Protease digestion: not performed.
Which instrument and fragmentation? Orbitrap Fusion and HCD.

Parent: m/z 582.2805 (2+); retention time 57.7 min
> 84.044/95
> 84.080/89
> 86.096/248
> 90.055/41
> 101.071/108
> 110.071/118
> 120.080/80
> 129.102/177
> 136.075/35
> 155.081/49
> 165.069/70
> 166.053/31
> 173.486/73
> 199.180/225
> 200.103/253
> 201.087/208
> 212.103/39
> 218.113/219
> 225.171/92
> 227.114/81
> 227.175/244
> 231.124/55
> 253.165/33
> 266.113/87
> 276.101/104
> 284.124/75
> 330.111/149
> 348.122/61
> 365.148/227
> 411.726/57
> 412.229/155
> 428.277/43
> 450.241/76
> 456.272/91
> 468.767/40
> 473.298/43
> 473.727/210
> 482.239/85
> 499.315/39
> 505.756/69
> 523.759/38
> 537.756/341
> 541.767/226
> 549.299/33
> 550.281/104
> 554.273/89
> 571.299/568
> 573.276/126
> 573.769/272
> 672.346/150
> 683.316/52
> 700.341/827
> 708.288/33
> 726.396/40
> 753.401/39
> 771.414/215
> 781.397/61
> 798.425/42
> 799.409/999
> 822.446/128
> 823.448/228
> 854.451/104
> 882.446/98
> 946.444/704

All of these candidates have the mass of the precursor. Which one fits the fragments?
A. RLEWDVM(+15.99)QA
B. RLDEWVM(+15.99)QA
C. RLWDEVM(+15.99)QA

It is C, RLWDEVM(+15.99)QA.

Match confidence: 99%
Marked peaks:
* 84.044 = immonium E-H2O
* 86.096 = immonium L/I
* 90.055 = y1
* 101.071 = immonium Q
* 200.103 = y2-H2O
* 201.087 = y2-NH3
* 218.113 = y2
* 253.165 = b2-NH3
* 276.101 = int M(+15.99)Q
* 348.122 = y3-NH3
* 365.148 = y3
* 428.277 = a3
* 456.272 = b3
* 473.727 = b7++
* 537.756 = b8++
* 550.281 = prec-CH4SO++
* 554.273 = b4-NH3
* 571.299 = b4
* 573.276 = prec-H2O++
* 573.769 = prec-NH3++
* 672.346 = a5
* 683.316 = b5-NH3
* 700.341 = b5
* 708.288 = y6
* 771.414 = a6
* 781.397 = b6-H2O
* 799.409 = b6
* 882.446 = b7-CH4SO
* 946.444 = b7